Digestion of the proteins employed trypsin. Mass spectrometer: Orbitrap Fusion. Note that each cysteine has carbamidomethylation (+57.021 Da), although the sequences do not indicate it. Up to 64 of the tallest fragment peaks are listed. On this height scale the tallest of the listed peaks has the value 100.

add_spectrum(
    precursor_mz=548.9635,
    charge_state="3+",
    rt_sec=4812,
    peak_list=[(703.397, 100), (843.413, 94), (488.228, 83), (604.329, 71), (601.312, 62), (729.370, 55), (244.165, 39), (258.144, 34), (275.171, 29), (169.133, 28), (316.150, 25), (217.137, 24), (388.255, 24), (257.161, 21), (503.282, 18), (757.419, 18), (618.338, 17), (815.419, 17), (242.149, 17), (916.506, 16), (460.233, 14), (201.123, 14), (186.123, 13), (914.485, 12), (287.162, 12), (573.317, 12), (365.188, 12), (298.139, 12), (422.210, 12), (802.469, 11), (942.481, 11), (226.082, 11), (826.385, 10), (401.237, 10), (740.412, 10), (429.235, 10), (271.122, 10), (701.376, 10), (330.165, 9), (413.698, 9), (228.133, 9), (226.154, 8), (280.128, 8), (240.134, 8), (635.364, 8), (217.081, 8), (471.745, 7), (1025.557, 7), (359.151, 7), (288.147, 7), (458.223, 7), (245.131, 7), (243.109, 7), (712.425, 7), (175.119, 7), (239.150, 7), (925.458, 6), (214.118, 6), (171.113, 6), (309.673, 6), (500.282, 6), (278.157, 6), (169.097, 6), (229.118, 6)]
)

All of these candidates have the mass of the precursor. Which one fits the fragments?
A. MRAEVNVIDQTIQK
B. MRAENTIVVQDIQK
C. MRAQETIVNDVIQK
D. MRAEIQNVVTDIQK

Option D.

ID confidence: near certain
Peak assignments: 186.123 -> int NV-CO; 201.123 -> int VT; 214.118 -> int NV; 217.081 -> int TD; 229.118 -> int DI; 242.149 -> int IQ; 243.109 -> int QN; 257.161 -> y2-H2O+; 258.144 -> y2-NH3+; 271.122 -> b2-NH3+; 275.171 -> y2+; 288.147 -> b2+; 298.139 -> int VTD-H2O; 316.150 -> int VTD; 330.165 -> int TDI; 365.188 -> b6++; 388.255 -> y3+; 413.698 -> b7-NH3++; 422.210 -> b7++; 429.235 -> int VTDI; 458.223 -> int TDIQ; 460.233 -> a4+; 471.745 -> b8++; 488.228 -> b4+; 503.282 -> y4+; 573.317 -> a5+; 601.312 -> b5+; 604.329 -> y5+; 701.376 -> a6+; 703.397 -> y6+; 729.370 -> b6+; 757.419 -> y13++; 802.469 -> y7+; 815.419 -> a7+; 826.385 -> b7-NH3+; 843.413 -> b7+; 914.485 -> a8+; 916.506 -> y8+; 925.458 -> b8-NH3+; 942.481 -> b8+